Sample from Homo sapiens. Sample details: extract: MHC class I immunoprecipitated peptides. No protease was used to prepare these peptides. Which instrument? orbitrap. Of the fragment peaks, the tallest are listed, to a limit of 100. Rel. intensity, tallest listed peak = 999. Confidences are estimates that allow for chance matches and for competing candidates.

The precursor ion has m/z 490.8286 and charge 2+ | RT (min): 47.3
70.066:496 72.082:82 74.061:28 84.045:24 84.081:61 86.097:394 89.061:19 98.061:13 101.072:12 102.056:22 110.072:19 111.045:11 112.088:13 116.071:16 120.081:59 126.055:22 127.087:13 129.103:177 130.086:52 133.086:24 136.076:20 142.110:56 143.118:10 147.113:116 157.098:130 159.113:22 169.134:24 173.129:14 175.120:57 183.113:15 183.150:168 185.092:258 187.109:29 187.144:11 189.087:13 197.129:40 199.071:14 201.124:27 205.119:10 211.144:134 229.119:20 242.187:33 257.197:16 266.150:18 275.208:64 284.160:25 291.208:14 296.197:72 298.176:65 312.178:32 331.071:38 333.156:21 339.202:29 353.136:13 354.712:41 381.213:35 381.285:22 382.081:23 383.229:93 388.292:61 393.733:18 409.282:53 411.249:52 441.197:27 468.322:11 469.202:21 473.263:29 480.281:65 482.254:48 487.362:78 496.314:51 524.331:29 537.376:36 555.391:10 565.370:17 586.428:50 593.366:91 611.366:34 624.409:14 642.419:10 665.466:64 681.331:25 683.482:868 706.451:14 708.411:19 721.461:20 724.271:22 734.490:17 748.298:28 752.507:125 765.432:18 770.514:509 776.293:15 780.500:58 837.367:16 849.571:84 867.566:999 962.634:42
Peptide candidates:
  LPSPVVIKK | 0.99
Modified residues: none | Formula: C47H85N11O11 | Calculated mass: 979.6430 Da | Matched intensity: 77% | Bond coverage: 8 of 8 | Source protein: Cullin-3 (CUL3, Q13618) | Residues: 735-743 | Taxon: Homo sapiens | Measured neutral mass: 979.643 Da | Residues whose order the peaks leave open: none
Peak identities: immonium P 70.066, immonium V 72.082, immonium K-NH3 84.081, immonium L/I 86.097, y1-H2O 129.103, y1-NH3 130.086, y1 147.113, int(PS-CO) 157.098, int(PV-CO) 169.134, a2 183.150, int(PS) 185.092, int(PV) 197.129, b2 211.144, int(IK) 242.187, y2-H2O 257.197, int(SPV-H2O) 266.150, y2 275.208, int(SPV) 284.160, int(PVV) 296.197, b3 298.176, int(PSPV) 381.213, int(SPVV) 383.229, y3 388.292, int(PVVI) 409.282, int(PSPVV) 480.281, y4 487.362, int(PVVIK) 537.376, a6 565.370, y5 586.428, b6 593.366, y6 683.482, b7 706.451, y7-H2O 752.507, y7 770.514, y8 867.566